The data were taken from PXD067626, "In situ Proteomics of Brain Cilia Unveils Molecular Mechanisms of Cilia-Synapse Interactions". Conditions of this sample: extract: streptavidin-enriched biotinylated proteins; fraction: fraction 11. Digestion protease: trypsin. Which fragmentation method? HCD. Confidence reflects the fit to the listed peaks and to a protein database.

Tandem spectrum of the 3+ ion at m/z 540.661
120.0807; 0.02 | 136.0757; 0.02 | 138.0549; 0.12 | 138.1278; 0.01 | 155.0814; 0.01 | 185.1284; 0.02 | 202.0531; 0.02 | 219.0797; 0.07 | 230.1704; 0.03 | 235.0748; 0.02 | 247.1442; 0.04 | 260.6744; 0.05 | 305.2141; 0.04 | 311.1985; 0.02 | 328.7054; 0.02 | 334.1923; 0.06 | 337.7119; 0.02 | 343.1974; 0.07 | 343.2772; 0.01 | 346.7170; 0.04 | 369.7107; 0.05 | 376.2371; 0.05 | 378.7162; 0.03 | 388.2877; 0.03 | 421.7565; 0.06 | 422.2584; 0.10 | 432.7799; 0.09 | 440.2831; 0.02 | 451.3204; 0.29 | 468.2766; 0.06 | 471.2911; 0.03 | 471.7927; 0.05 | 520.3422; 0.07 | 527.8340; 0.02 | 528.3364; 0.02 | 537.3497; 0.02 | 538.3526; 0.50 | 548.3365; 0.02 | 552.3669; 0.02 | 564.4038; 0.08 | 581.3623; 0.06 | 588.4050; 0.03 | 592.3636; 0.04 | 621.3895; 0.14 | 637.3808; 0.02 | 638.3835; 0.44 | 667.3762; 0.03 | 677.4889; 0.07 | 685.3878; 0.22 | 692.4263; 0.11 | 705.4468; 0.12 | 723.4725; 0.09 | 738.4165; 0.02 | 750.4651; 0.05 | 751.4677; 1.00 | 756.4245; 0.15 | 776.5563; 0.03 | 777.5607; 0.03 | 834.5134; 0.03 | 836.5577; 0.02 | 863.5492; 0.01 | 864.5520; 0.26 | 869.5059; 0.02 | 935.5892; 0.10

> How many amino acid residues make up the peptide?
The peptide is 9 residues long.

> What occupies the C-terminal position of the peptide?
Lysine, i.e. K.

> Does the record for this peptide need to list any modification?
Yes. Mods: a TMTpro tag on the N-terminus, oxidation on M7 and a TMTpro tag on K9.

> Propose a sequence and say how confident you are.
(tmtpro)-YLGLLAM(ox)SK(tmtpro)
Est. probability: 0.99

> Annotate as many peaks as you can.
451.3204 -> y1, 538.3526 -> y2, 685.3878 -> y3, 343.1974 -> y3²⁺, 756.4245 -> y4, 378.7162 -> y4²⁺, 869.5059 -> y5, 468.2766 -> b1, 581.3623 -> b2, 638.3835 -> b3, 751.4677 -> b4, 864.5520 -> b5, 935.5892 -> b6, 520.3422 -> y2-H2O, 260.6744 -> y2-H2O²⁺, 621.3895 -> y3-CH4SO, 667.3762 -> y3-H2O, 311.1985 -> y3-CH4SO²⁺, 334.1923 -> y3-H2O²⁺, 692.4263 -> y4-CH4SO, 738.4165 -> y4-H2O, 346.7170 -> y4-CH4SO²⁺, 369.7107 -> y4-H2O²⁺, 440.2831 -> a1, 723.4725 -> a4, 836.5577 -> a5, 185.1284 -> internal LA, 219.0797 -> internal AM(ox), 235.0748 -> internal M(ox)S, 136.0757 -> imm Y, 305.2141 -> tag ion

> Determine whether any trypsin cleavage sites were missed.
Missed sites: 0.

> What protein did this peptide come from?
AP-3 complex subunit delta-1 (Ap3d1, O54774), residues 321 to 329.

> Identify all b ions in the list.
b1, b2, b3, b4, b5 and b6.